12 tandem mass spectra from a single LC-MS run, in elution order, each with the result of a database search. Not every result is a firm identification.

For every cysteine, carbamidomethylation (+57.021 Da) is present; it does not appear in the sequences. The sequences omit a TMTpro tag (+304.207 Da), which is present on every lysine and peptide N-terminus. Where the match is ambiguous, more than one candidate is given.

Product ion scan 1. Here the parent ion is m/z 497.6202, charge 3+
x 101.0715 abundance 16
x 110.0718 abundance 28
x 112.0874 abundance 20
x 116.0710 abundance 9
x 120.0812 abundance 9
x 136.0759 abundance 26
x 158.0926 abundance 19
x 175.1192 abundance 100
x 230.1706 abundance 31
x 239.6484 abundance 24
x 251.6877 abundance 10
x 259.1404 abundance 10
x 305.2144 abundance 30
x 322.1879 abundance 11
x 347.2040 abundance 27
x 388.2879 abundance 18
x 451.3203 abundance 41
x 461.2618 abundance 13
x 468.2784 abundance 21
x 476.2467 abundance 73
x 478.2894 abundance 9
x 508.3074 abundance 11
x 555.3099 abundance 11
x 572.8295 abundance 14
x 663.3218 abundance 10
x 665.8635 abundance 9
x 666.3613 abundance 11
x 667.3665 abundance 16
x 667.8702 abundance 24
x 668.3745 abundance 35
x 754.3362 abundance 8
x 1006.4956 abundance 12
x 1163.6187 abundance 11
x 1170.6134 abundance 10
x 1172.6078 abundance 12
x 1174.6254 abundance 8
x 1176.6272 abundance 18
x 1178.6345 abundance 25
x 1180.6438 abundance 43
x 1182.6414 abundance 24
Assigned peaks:
175.1192  y1
347.2040  y3
476.2467  y4
754.3362  y6
508.3074  b3(2+)
572.8295  b4(2+)
158.0926  y1-17
259.1404  y2-17
112.0874  Imm-R-17
136.0759  Imm-Y
305.2144  cleaved tag
Assignment: KYDEATR
Estimated probability: 98%
Other candidates: -

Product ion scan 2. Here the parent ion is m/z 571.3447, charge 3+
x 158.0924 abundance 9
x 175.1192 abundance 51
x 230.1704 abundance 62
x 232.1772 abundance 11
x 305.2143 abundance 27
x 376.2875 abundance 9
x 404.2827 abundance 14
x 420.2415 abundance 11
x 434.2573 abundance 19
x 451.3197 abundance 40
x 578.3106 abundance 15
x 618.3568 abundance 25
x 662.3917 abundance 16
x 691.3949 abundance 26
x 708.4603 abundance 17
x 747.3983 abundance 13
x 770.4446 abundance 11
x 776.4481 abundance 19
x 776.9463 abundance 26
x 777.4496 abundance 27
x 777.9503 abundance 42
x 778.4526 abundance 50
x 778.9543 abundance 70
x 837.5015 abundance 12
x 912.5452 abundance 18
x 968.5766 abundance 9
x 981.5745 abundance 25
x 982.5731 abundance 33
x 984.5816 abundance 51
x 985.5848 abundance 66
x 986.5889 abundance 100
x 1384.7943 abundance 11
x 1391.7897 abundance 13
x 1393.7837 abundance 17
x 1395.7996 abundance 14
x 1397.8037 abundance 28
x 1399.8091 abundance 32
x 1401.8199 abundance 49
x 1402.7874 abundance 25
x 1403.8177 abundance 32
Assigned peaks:
175.1192  y1
618.3568  y6
747.3983  y7
404.2827  b1
662.3917  b7(2+)
158.0924  y1-17
376.2875  a1
305.2143  cleaved tag
Assignment: VKEETGATIR
Estimated probability: 90%
Other candidates: -

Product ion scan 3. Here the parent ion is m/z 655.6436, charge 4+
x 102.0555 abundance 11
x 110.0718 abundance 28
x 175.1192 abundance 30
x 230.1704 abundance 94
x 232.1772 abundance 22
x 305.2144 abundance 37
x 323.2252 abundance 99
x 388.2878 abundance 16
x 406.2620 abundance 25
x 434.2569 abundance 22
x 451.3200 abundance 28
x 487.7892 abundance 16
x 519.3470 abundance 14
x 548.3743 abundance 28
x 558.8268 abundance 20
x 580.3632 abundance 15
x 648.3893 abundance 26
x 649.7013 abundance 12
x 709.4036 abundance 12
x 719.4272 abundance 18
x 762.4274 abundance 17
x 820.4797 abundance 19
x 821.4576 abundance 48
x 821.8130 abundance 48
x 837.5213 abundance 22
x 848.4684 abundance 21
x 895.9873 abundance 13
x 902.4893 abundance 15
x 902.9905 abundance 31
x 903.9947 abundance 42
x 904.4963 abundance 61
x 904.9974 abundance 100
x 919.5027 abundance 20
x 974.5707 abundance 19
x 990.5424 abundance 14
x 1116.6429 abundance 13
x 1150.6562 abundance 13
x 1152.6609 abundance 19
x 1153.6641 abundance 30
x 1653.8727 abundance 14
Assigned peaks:
451.3200  y1
580.3632  y2
709.4036  y3
434.2569  b1
406.2620  a1
102.0555  Imm-E
305.2144  cleaved tag
Assignment: EKIQENKQEEK
Estimated probability: 90%
Other candidates: -

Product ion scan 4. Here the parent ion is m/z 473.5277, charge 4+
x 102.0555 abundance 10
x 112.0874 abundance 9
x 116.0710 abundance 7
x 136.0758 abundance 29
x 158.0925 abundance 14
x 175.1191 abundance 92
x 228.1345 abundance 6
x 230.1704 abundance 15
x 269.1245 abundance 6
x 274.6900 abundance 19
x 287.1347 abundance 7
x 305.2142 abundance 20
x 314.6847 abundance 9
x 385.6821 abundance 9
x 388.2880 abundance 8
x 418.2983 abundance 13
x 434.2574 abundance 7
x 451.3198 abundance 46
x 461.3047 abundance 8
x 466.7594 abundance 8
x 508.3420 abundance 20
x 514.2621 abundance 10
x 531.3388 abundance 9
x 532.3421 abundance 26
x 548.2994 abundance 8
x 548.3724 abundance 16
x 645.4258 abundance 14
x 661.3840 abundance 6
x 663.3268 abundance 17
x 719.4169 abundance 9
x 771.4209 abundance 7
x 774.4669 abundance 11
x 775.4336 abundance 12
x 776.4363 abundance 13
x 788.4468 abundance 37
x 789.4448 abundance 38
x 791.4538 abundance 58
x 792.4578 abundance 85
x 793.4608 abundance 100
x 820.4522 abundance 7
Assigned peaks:
451.3198  y1
548.3724  y2
274.6900  y2(2+)
434.2574  b1
548.2994  b2
663.3268  b3
466.7594  b5(2+)
102.0555  Imm-E
112.0874  Imm-R-17
305.2142  cleaved tag
Assignment: ENDIRPISNPK
Estimated probability: 99%
Other candidates: -

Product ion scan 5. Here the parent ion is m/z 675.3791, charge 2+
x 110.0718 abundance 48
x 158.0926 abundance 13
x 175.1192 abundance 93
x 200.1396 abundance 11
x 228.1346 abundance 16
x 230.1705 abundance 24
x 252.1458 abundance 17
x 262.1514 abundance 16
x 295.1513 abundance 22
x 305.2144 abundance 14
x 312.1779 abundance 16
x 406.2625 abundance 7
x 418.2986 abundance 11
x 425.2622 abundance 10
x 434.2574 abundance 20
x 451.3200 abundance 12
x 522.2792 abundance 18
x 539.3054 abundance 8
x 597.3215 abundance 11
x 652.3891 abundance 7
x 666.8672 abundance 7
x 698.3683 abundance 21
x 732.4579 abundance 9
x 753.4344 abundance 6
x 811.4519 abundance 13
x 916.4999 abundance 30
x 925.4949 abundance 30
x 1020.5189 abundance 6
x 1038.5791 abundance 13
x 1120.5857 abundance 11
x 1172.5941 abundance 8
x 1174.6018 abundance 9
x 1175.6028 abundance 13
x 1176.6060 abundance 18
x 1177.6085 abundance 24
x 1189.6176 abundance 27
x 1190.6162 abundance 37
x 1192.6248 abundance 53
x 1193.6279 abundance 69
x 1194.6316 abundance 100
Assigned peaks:
175.1192  y1
312.1779  y2
425.2622  y3
539.3054  y4
652.3891  y5
753.4344  y6
916.4999  y7
434.2574  b1
597.3215  b2
698.3683  b3
811.4519  b4
925.4949  b5
1038.5791  b6
158.0926  y1-17
295.1513  y2-17
522.2792  y4-17
406.2625  a1
666.8672  p-17(2+)
200.1396  internal-IN-28
228.1346  internal-IN
110.0718  Imm-H
305.2144  cleaved tag
Assignment: EYTINLHR
Estimated probability: 99%
Other candidates: -

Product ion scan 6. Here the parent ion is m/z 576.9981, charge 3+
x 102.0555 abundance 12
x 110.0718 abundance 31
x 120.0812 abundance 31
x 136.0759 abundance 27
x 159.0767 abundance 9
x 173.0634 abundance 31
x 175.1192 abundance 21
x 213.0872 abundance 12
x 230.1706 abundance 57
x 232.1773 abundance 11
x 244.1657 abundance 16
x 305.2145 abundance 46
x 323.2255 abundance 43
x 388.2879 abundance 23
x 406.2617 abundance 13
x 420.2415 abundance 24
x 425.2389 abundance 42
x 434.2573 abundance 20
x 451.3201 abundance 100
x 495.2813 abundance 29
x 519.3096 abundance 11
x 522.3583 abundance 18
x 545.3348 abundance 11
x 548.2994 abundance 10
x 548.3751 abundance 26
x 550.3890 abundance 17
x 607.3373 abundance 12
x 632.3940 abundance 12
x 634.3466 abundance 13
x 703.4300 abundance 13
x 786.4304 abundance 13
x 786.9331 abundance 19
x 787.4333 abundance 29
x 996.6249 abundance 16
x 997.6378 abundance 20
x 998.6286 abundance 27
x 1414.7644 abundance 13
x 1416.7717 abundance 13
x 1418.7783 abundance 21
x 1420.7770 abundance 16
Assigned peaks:
451.3201  y1
548.3751  y2
434.2573  b1
406.2617  a1
102.0555  Imm-E
120.0812  Imm-F
305.2145  cleaved tag
Assignment: EIESDRFPK
Estimated probability: 90%
Other candidates: -

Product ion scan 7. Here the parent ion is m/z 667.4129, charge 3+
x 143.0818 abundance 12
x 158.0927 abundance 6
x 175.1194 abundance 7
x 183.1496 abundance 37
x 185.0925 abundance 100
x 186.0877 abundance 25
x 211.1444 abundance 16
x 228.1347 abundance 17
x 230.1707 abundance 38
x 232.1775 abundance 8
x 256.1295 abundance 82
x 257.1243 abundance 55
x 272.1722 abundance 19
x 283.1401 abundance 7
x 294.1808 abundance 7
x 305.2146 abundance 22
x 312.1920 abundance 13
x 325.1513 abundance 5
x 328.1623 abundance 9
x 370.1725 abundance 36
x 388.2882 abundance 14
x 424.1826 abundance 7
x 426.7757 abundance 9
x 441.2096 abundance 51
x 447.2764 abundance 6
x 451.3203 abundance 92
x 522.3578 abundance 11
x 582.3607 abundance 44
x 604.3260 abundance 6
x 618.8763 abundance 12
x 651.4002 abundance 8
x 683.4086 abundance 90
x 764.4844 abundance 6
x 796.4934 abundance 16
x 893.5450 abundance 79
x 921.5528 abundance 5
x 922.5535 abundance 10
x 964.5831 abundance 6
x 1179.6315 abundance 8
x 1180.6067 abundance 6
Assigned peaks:
451.3203  y1
522.3578  y2
764.4844  y4
618.8763  b5(2+)
683.4086  b6(2+)
305.2146  cleaved tag
Assignment: KRVEDELAK
Estimated probability: 55%
Other candidates: KLQEEIEAK 5%

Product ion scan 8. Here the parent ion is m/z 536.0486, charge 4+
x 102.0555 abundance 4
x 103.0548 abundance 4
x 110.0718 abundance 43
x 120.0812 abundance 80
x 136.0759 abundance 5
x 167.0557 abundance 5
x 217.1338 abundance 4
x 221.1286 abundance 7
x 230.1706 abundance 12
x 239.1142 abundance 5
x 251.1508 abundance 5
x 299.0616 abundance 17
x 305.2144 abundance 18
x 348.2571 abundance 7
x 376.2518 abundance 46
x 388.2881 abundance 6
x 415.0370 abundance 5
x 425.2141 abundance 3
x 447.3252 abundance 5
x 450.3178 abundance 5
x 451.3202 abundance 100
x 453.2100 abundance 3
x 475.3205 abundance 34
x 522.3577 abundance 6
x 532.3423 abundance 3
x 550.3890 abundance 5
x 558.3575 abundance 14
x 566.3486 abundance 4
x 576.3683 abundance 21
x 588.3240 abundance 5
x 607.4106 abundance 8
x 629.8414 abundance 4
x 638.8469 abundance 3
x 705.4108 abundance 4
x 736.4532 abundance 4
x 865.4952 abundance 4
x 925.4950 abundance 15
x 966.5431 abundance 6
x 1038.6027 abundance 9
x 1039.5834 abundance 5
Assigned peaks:
451.3202  y1
550.3890  y2
607.4106  y3
736.4532  y4
865.4952  y5
966.5431  y6
376.2518  b1
475.3205  b2
576.3683  b3
925.4950  b6
588.3240  b8(2+)
638.8469  b9(2+)
558.3575  b3-18
629.8414  b9-18(2+)
348.2571  a1
447.3252  a2
239.1142  internal-HT
251.1508  internal-LH
453.2100  internal-SDLH
102.0555  Imm-E
110.0718  Imm-H
120.0812  Imm-F
305.2144  cleaved tag
Assignment: AVTFSDLHTEEGVK
Estimated probability: 99%
Other candidates: -

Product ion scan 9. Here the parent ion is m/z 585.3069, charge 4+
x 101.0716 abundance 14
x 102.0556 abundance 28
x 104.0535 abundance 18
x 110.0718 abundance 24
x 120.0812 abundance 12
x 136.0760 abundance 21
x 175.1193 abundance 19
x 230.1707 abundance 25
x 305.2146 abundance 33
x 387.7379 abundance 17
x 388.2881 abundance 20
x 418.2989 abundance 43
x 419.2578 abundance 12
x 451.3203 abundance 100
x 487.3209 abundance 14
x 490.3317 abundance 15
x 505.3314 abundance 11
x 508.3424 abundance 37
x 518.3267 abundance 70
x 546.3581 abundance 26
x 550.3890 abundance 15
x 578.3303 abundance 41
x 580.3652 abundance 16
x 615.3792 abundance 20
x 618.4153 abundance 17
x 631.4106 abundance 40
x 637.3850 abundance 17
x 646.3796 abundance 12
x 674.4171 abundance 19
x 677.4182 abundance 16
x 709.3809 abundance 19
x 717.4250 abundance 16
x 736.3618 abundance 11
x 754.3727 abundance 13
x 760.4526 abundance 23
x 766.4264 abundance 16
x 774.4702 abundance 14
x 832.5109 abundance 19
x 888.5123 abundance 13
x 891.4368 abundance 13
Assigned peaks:
451.3203  y1
580.3652  y2
418.2989  b1
578.3303  b2
101.0716  Imm-Q
102.0556  Imm-E
104.0535  Imm-M
110.0718  Imm-H
305.2146  cleaved tag
Assignment: ICMLGDAQHVEEAEK
Estimated probability: 90%
Other candidates: -

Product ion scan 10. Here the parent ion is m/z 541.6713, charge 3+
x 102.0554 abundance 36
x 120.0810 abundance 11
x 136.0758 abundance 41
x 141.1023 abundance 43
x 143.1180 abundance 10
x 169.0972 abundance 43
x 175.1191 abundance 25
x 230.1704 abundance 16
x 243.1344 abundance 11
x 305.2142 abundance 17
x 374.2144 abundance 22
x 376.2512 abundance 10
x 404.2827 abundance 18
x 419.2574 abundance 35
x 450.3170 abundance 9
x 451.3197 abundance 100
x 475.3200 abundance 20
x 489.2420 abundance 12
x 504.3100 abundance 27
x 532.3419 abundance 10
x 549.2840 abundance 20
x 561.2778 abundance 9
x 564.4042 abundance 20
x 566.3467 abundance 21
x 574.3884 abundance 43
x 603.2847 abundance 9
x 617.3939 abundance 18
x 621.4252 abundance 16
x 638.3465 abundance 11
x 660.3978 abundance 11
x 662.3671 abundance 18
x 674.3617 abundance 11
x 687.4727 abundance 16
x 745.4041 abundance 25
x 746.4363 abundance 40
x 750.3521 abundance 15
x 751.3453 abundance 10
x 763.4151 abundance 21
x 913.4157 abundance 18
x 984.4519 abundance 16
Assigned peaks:
451.3197  y1
566.3467  y2
475.3200  b2
574.3884  b3
687.4727  b4
102.0554  Imm-E
305.2142  cleaved tag
Assignment: GIVIEAGLDK
Estimated probability: 99%
Other candidates: -

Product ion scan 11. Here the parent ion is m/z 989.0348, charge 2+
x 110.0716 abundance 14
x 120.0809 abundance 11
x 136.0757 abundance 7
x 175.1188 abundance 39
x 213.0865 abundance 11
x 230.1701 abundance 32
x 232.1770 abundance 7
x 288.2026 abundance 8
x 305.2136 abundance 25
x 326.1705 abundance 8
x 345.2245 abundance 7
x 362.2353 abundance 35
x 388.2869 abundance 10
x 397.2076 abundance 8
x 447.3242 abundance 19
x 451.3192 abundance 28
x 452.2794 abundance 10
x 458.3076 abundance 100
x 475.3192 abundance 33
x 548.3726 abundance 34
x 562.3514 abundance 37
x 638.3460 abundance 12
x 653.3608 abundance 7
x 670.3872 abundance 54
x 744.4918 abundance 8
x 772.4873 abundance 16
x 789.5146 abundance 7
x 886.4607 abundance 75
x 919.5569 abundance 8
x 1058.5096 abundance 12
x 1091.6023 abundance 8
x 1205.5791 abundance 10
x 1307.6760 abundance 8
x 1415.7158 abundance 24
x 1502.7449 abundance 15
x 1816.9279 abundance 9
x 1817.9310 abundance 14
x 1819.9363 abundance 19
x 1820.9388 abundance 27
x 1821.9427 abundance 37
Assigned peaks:
175.1188  y1
345.2245  y3
458.3076  y4
670.3872  y6
886.4607  y8
1058.5096  y10
1205.5791  y11
1415.7158  y13
1502.7449  y14
362.2353  b1
475.3192  b2
562.3514  b3
772.4873  b5
919.5569  b6
1091.6023  b8
1307.6760  b10
653.3608  y6-17
447.3242  a2
744.4918  a5
213.0865  internal-PD
326.1705  internal-PDL
397.2076  internal-PDLA
120.0809  Imm-F
305.2136  cleaved tag
Assignment: GISPLFGDSEPDLAVR
Estimated probability: 99%
Other candidates: -

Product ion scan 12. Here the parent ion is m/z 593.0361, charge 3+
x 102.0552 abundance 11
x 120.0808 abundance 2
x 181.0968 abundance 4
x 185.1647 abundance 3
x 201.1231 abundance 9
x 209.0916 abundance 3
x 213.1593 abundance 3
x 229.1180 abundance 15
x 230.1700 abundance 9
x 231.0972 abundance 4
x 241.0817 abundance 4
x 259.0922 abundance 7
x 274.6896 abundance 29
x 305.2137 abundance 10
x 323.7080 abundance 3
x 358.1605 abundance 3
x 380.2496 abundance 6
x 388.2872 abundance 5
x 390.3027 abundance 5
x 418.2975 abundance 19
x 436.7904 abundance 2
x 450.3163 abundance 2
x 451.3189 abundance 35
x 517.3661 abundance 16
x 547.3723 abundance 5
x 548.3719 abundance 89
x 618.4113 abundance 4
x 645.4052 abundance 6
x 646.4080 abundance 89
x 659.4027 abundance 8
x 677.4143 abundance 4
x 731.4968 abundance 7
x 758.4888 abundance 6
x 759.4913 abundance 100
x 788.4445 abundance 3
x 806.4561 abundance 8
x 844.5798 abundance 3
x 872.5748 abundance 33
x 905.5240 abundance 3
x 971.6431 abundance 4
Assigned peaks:
451.3189  y1
548.3719  y2
274.6896  y2(2+)
677.4143  y3
806.4561  y4
905.5240  y5
418.2975  b1
517.3661  b2
646.4080  b3
759.4913  b4
872.5748  b5
971.6431  b6
659.4027  y3-18
788.4445  y4-18
390.3027  a1
618.4113  a3
731.4968  a4
844.5798  a5
185.1647  internal-IV-28
201.1231  internal-VE-28
213.1593  internal-IV
229.1180  internal-VE
231.0972  internal-EE-28
241.0817  internal-EE-18
259.0922  internal-EE
358.1605  internal-VEE
102.0552  Imm-E
305.2137  cleaved tag
Assignment: LVELIVEEPK
Estimated probability: 99%
Other candidates: -
Protein: ATP sulfurylase 1, chloroplastic (APS1, Q9LIK9); Location: 58-67; Protein's organism: Arabidopsis thaliana

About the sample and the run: The sample derives from Arabidopsis thaliana. Conditions of this sample: material: seedlings; medium: MS solid medium. Protease: trypsin. Peptides were fragmented with HCD and the spectra were recorded on Q Exactive HF.